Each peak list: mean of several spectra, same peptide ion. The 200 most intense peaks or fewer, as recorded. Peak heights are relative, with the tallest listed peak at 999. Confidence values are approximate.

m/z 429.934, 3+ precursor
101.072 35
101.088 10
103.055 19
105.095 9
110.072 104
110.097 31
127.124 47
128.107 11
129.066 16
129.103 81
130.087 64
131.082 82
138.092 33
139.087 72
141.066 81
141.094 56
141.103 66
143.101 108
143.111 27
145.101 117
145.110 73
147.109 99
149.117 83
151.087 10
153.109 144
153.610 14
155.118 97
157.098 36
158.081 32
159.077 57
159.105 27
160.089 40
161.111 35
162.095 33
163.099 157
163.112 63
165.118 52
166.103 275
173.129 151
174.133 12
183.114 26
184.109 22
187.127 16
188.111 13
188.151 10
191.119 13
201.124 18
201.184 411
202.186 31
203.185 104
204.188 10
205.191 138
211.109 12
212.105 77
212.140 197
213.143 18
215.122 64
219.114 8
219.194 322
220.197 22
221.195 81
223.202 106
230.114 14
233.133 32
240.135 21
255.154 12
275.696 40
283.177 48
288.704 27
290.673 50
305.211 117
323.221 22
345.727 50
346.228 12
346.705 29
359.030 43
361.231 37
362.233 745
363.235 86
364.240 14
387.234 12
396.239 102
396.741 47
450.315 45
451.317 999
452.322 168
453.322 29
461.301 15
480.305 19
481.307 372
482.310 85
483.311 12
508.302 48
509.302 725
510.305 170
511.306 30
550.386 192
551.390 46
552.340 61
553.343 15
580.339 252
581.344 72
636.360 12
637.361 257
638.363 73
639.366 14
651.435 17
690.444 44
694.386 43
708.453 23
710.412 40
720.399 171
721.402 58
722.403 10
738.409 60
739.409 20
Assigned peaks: 451.317 [y1] | 362.233 [b1] | 509.302 [b2] | 481.307 [a2] | 637.361 [b4] | 580.339 [b3] | 550.386 [y2] | 720.399 [b5-H2O] | 510.305 [b2 M+1] | 452.322 [y1 M+1] | 173.129 [internal TV-CO] | 305.211 [intact tag] | 363.235 [b1 M+1] | 482.310 [a2 M+1] | 131.082 [internal GT-CO] | 141.066 [internal GT-H2O] | 212.105 [internal AGT-H2O] | 638.363 [b4 M+1] | 581.344 [b3 M+1] | 552.340 [a3] | 738.409 [b5] | 721.402 [b5-H2O M+1] | 159.077 [internal GT] | 345.727 [y4-H2O^2+] | 551.390 [y2 M+1] | 690.444 [y4-H2O] | 710.412 [a5] | 275.696 [y2^2+] | 101.072 [internal AG-CO] | 511.306 [b2 M+2] | 453.322 [y1 M+2] | 183.114 [internal TV-H2O] | 708.453 [y4] | 739.409 [b5 M+1] | 201.124 [internal TV] | 651.435 [y3] | 129.066 [internal AG] | 553.343 [a3 M+1] | 364.240 [b1 M+2] | 639.366 [b4 M+2] | 230.114 [internal AGT] | 191.119 [internal FA-CO] | 174.133 [internal TV-CO M+1] | 346.228 [y4-H2O^2+ M+1] | 483.311 [a2 M+2] | 722.403 [b5-H2O M+2] | 219.114 [internal FA]
Leading candidate: (itraq8)-GFAGTVK(itraq8)
Estimated probability: 99%
Runners-up: none
PTMs: an iTRAQ 8-plex tag on the N-terminus and an iTRAQ 8-plex tag on K7
Chemical formula: C45[13C]14H98N14[15N]2O15
Matched intensity: 56%
Protein: Large ribosomal subunit protein uL3 (rplC, P60438)
Taxon: Escherichia coli

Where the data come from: Sampled organism(s): Escherichia coli. Fragmentation type: HCD.